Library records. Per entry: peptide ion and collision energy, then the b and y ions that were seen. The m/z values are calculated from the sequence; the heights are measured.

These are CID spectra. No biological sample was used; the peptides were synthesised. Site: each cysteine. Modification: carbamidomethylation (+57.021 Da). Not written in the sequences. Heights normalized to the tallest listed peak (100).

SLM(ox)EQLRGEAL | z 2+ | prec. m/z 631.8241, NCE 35
201.12 1 b2+
203.14 10 y2+
273.16 1 y5++
332.18 1 y3+
348.16 2 b3+
389.20 3 y4+
437.73 2 b7++
458.25 1 y8++
466.24 8 b8++
477.20 3 b4+
530.76 24 b9++
531.77 27 y9++
545.30 17 y5+
566.28 100 b10++
588.31 2 y10++
605.26 6 b5+
658.39 10 y6+
718.34 9 b6+
786.45 4 y7+
874.45 18 b7+
915.49 10 y8+
931.47 4 b8+
1060.51 28 b9+
1062.52 6 y9+
1131.55 3 b10+

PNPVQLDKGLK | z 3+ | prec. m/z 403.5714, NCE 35
147.11 2 y1+
159.11 1 y3++
212.10 26 b2+
223.16 3 y4++
260.20 1 y2+
280.67 1 y5++
309.16 1 b3+
317.22 3 y3+
337.22 2 y6++
401.25 1 y7++
408.22 2 b4+
445.31 5 y4+
450.78 4 y8++
475.26 1 b9++
499.31 100 y9++
531.80 2 b10++
536.28 6 b5+
556.33 19 y10++
560.34 5 y5+
649.37 1 b6+
673.42 6 y6+
764.39 2 b7+
801.48 5 y7+
892.49 1 b8+
900.55 1 y8+
949.51 1 b9+
997.60 1 y9+

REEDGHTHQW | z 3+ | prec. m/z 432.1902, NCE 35
205.10 16 y1+
208.10 1 b3++
286.13 3 y4++
286.15 3 b2+
294.12 1 b5++
333.16 15 y2+
354.66 11 y5++
362.65 11 b6++
383.17 42 y6++
470.21 2 y3+
481.71 50 b8++
505.21 2 y8++
530.22 47 b4+
545.74 100 b9++
571.26 12 y4+
587.24 7 b5+
708.32 1 y5+
724.30 2 b6+
765.34 1 y6+
825.35 4 b7+
880.37 1 y7+
962.41 1 b8+

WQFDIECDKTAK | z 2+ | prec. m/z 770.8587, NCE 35
315.15 44 b2+
319.20 5 y3+
426.20 15 y7++
447.29 22 y4+
462.21 16 b3+
540.26 12 y9++
562.32 13 y5+
577.24 25 b4+
613.79 13 y10++
662.29 3 b10++
677.82 16 y11++
690.32 8 b5+
722.35 23 y6+
819.37 9 b6+
851.39 36 y7+
964.48 41 y8+
979.40 2 b7+
1079.50 32 y9+
1094.42 12 b8+
1222.52 11 b9+
1226.57 100 y10+
1323.57 5 b10+
1394.60 8 b11+

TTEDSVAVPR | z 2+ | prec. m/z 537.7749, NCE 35
175.12 10 y1+
203.10 13 b2+
272.17 100 y2+
332.15 5 b3+
371.24 50 y3+
372.21 7 y7++
436.73 8 y8++
442.28 66 y4+
447.17 9 b4+
487.25 4 y9++
534.20 1 b5+
541.35 1 y5+
628.38 14 y6+
633.27 20 b6+
704.31 22 b7+
743.40 20 y7+
803.38 38 b8+
872.45 45 y8+
900.43 1 b9+
973.49 1 y9+

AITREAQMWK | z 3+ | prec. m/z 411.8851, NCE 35
147.11 1 y1+
167.10 1 y2++
185.13 6 b2+
221.64 1 b4++
232.62 1 y3++
286.16 1 b5++
286.18 1 b3+
296.65 1 y4++
321.68 1 b6++
332.17 1 y5++
333.19 1 y2+
385.71 1 b7++
396.69 1 y6++
442.28 1 b4+
451.23 1 b8++
464.23 3 y3+
474.74 1 y7++
525.26 100 y8++
544.27 1 b9++
571.32 1 b5+
581.81 3 y9++
592.29 2 y4+
642.36 1 b6+
663.33 1 y5+
770.42 1 b7+
792.37 1 y6+
901.46 1 b8+
948.47 1 y7+

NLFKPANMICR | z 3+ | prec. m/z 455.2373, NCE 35
168.08 1 y2++
175.12 1 y1+
224.62 1 y3++
228.13 10 b2+
252.15 1 b4++
290.14 1 y4++
335.15 4 y2+
336.20 1 b6++
347.16 1 y5++
375.20 1 b3+
382.68 1 y6++
393.22 1 b7++
431.21 2 y7++
448.23 5 y3+
495.25 4 y8++
503.30 1 b4+
515.28 1 b9++
568.79 100 y9++
579.27 2 y4+
600.35 1 b5+
625.33 2 y10++
671.39 1 b6+
693.32 1 y5+
764.35 1 y6+
785.43 1 b7+
861.41 2 y7+
916.47 1 b8+

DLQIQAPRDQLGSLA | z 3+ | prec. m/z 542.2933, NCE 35
203.14 8 y2+
229.12 14 b2+
290.17 3 y3+
347.19 5 y4+
357.18 19 b3+
430.24 16 y8++
460.28 20 y5+
461.76 66 b8++
470.26 31 b4+
514.28 100 y10++
519.27 57 b9++
578.31 21 y11++
583.30 9 b10++
588.34 10 y6+
598.32 19 b5+
634.85 62 y12++
668.35 17 b12++
669.36 20 b6+
698.88 43 y13++
703.36 70 y7+
711.87 30 b13++
755.42 18 y14++
766.41 3 b7+
768.41 71 b14++
859.46 2 y8+
922.51 15 b8+
956.52 6 y9+
1027.55 1 y10+
1037.54 1 b9+

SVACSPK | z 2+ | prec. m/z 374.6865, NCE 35
147.11 1 y1+
187.11 30 b2+
244.17 1 y2+
246.12 1 y4++
258.14 3 b3+
281.64 1 y5++
331.17 2 y6++
331.20 2 y3+
418.18 1 b4+
491.23 5 y4+
505.21 1 b5+
562.27 100 y5+
602.26 1 b6+
661.33 1 y6+

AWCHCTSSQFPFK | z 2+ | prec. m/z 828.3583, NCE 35
258.12 3 b2+
294.18 4 y2+
377.20 1 y6++
391.23 43 y3+
408.65 2 b6++
418.15 8 b3+
420.72 1 y7++
452.17 2 b7++
471.24 2 y8++
495.68 4 b8++
538.30 21 y4+
551.26 5 y9++
555.21 11 b4+
559.71 3 b9++
619.78 23 y10++
633.24 3 b10++
666.36 7 y5+
699.80 100 y11++
715.24 23 b5+
753.39 23 y6+
755.31 7 b12++
792.84 18 y12++
816.29 14 b6+
840.43 19 y7+
903.32 8 b7+
941.47 40 y8+
990.36 3 b8+
1101.50 63 y9+
1118.41 18 b9+
1238.56 41 y10+
1265.48 67 b10+
1362.54 1 b11+
1398.59 10 y11+
1509.60 7 b12+

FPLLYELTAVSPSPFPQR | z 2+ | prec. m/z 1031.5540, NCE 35
358.21 1 b3+
400.23 7 y3+
471.30 3 b4+
543.29 1 y10++
547.30 1 y4+
634.36 2 b5+
644.35 7 y5+
650.36 1 y12++
731.38 3 y6+
763.40 6 b6+
796.41 1 y14++
828.44 55 y7+
876.49 8 b7+
909.49 1 y16++
915.47 100 y8+
958.02 1 y17++
977.53 4 b8+
1014.54 30 y9+
1048.57 10 b9+
1085.57 22 y10+
1147.64 34 b10+
1186.62 20 y11+
1234.67 10 b11+
1299.71 9 y12+
1331.72 1 b12+
1418.76 2 b13+
1428.75 8 y13+
1515.81 1 b14+
1591.81 7 y14+
1662.88 5 b15+
1704.90 1 y15+
1759.93 1 b16+
1817.98 1 y16+
1887.99 1 b17+

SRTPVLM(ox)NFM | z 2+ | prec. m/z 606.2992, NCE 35
244.14 3 b2+
271.16 1 b5++
297.13 5 y2+
345.19 6 b3+
401.22 1 b7++
411.17 5 y3+
442.24 1 b4+
458.24 4 b8++
531.77 100 b9++
541.31 23 b5+
558.21 12 y4+
654.39 19 b6+
671.29 13 y5+
770.36 1 y6+
801.43 16 b7+
867.41 7 y7+
915.47 9 b8+
968.46 6 y8+
1062.54 5 b9+
1124.56 1 y9+

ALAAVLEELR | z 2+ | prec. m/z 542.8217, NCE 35
175.12 7 y1+
185.13 12 b2+
256.17 15 b3+
288.20 22 y2+
327.20 24 b4+
330.19 1 y5++
379.72 2 y6++
415.24 1 y7++
417.25 21 y3+
426.27 66 b5+
450.76 17 y8++
507.30 2 y9++
539.36 1 b6+
546.29 5 y4+
659.37 100 y5+
668.40 14 b7+
758.44 42 y6+
797.44 13 b8+
829.48 25 y7+
900.51 41 y8+
910.52 16 b9+
1013.60 1 y9+

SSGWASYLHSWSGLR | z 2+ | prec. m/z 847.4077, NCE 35
288.20 2 y2+
345.22 6 y3+
418.17 6 b4+
421.72 2 y7++
432.26 20 y4+
478.26 2 y8++
489.21 9 b5+
495.23 2 b9++
576.24 7 b6+
603.31 16 y10++
618.34 49 y5+
638.83 27 y11++
675.30 2 b12++
705.37 100 y6+
731.86 22 y12++
739.30 9 b7+
760.35 55 b14++
760.38 55 y13++
803.89 8 y14++
842.43 56 y7+
852.39 4 b8+
955.51 79 y8+
989.45 49 b9+
1076.48 32 b10+
1118.57 41 y9+
1205.61 69 y10+
1262.56 14 b11+
1276.64 40 y11+
1349.59 6 b12+
1406.61 2 b13+
1462.72 1 y12+
1519.70 9 b14+
1519.74 9 y13+